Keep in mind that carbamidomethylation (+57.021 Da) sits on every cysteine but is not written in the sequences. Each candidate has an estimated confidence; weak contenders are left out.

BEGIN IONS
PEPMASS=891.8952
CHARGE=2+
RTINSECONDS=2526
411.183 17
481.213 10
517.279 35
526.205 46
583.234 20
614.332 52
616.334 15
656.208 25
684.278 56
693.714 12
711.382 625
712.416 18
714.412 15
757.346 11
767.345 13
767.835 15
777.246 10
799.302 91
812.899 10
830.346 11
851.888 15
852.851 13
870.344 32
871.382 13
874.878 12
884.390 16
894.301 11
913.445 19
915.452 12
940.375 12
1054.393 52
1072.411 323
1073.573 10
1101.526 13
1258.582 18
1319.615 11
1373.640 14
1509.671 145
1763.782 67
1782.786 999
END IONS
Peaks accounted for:
m/z 411.183: b3
m/z 517.279: y4
m/z 526.205: b4
m/z 583.234: b5
m/z 614.332: y5
m/z 684.278: b6
m/z 711.382: y6
m/z 870.344: b7
m/z 913.445: y8
m/z 1054.393: b9-H2O
m/z 1072.411: b9
m/z 1509.671: y13
m/z 1782.786: precursor
Peptide matches:
- CLHDGTWSDPPPLCK (high, 99%)
Mods: only the fixed ones; Theoretical neutral mass: 1781.7865 Da; Precursor error: -6.0 ppm; Bonds covered: 9 of 14; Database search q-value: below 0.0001; From protein: Beta-2-glycoprotein 1 (LOC116043043, A0A8C9YAD3); Residues: 127-141

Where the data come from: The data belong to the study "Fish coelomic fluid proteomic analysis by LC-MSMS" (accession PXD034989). Digest: trypsin. For these measurements the instrument was timsTOF Pro.